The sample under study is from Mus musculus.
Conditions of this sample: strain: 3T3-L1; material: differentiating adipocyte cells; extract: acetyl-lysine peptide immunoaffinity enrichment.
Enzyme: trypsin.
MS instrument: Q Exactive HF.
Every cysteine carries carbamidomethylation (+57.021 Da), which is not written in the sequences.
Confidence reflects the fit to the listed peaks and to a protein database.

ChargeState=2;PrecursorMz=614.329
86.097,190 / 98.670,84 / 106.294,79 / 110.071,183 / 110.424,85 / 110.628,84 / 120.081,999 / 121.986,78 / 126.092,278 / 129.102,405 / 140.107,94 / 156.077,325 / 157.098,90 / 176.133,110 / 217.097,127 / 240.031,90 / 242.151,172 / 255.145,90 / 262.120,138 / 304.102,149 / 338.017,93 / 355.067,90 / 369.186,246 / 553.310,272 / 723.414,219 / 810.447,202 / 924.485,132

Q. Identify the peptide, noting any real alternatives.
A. GVFNSGLK[Propionyl]GGVH
Estimated confidence: fairly high, 90%

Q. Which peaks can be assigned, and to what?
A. y1 (156.077) | y2 (255.145) | y4 (369.186) | y5 (553.310) | y7 (723.414) | y8 (810.447) | y9 (924.485) | b2 (157.098) | a2 (129.102) | int(K[Propionyl]G) (242.151) | int(FN) (262.120) | imm(L/I) (86.097) | imm(H) (110.071) | imm(F) (120.081)

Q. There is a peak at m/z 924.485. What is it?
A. m/z 924.485 represents y9, namely the last 9 residues (NSGLKGGVH), charge 1+.